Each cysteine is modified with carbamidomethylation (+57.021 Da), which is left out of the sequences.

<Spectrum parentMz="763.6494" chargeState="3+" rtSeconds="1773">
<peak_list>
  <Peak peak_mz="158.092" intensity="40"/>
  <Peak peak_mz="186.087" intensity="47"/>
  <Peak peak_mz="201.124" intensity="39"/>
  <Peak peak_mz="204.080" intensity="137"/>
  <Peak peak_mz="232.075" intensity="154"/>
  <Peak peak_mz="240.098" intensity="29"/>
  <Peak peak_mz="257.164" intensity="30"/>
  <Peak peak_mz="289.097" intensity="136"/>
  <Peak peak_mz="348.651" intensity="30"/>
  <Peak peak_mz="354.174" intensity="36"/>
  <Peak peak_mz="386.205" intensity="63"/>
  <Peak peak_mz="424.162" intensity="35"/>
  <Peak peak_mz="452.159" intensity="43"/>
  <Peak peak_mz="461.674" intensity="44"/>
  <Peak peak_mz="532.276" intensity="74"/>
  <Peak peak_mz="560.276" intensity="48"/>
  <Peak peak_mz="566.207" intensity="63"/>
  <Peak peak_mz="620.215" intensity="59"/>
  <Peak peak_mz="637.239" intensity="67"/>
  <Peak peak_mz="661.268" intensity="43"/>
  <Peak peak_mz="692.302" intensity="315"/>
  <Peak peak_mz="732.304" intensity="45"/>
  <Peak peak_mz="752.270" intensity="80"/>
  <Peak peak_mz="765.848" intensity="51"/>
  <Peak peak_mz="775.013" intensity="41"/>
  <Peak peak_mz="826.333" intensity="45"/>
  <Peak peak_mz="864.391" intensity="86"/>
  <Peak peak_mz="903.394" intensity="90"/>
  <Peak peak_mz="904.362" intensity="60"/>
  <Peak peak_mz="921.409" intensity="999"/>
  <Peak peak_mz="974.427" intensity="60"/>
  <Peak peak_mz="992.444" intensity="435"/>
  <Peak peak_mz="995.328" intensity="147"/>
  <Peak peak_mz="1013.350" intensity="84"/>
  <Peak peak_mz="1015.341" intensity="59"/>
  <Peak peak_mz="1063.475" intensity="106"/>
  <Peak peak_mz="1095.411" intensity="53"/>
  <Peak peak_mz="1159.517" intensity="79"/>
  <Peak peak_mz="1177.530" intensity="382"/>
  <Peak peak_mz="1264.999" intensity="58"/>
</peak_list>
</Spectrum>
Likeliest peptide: CAGYNADCTVNAAGTACQEQK, probability 99%
PTMs: only the fixed ones; Formula: C89H141N29O36S3; Calculated mass: 2287.9256 Da; Precursor mass error: +0.3 ppm; Share of listed intensity explained: 85%; Cleavages seen: 14 of 20; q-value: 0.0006; Precursor neutral mass: 2287.926 Da; Order not shown by the fragments: C1-A2, C8-T9, T15-A16, Q18-K21
Fragment matches: 532.276 -> y4; 692.302 -> y5; 864.391 -> y7; 921.409 -> y8; 992.444 -> y9; 1063.475 -> y10; 1177.530 -> y11; 232.075 -> b2; 289.097 -> b3; 452.159 -> b4; 566.207 -> b5; 637.239 -> b6; 752.270 -> b7; 1013.350 -> b9; 386.205 -> y3-H2O; 903.394 -> y8-H2O; 974.427 -> y9-H2O; 1159.517 -> y11-H2O; 620.215 -> b6-NH3; 995.328 -> b9-H2O; 204.080 -> a2; 424.162 -> a4; 158.092 -> internal NA-CO; 186.087 -> internal NA; 201.124 -> internal TV

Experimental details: organism=Paramecium tetraurelia. Protein digestion was performed with trypsin. Which instrument? timsTOF Pro 2.